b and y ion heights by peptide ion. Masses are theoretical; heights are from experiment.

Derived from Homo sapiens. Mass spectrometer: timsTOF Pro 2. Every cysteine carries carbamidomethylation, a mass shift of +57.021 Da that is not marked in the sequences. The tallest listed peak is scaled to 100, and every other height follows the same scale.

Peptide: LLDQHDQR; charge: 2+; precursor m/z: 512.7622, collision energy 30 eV
"227.175","100" "b2"
"303.178","66" "y2"
"342.202","55" "b3"
"418.204","48" "y3"
"555.263","61" "y4"
"607.320","23" "b5"
"683.322","83" "y5"
"722.347","25" "b6"
"798.349","90" "y6"
"850.405","25" "b7"
"911.433","41" "y7"

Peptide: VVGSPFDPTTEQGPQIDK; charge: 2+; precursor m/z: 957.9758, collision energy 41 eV
"262.140","55" "y2"
"343.198","15" "b4"
"375.224","36" "y3"
"503.282","39" "y4"
"587.319","74" "b6"
"600.335","47" "y5"
"657.357","35" "y6"
"702.346","100" "b7"
"785.415","69" "y7"
"900.446","64" "b9"
"914.458","53" "y8"
"1001.494","57" "b10"
"1015.505","72" "y9"
"1213.606","62" "y11"

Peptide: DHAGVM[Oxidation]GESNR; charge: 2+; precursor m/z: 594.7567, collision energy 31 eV
"253.093","76" "b2"
"324.130","70" "b3"
"480.220","100" "b5"
"709.293","54" "y6"
"808.362","26" "y7"
"865.383","76" "y8"
"936.420","91" "y9"

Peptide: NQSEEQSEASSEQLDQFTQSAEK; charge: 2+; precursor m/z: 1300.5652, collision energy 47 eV
"347.193","22" "y3"
"434.225","34" "y4"
"459.183","100" "b4"
"562.283","71" "y5"
"588.226","62" "b5"
"663.331","29" "y6"
"716.285","34" "b6"
"803.317","32" "b7"
"810.399","31" "y7"
"932.359","50" "b8"
"938.458","15" "y8"
"1003.396","37" "b9"
"1053.485","16" "y9"
"1090.428","56" "b10"
"1434.562","18" "b13"

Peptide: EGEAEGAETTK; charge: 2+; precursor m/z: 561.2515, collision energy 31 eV
"248.160","13" "y2"
"316.114","22" "b3"
"349.208","22" "y3"
"478.251","27" "y4"
"549.288","10" "y5"
"606.309","100" "y6"
"735.352","13" "y7"
"806.389","45" "y8"
"935.432","23" "y9"
"992.453","17" "y10"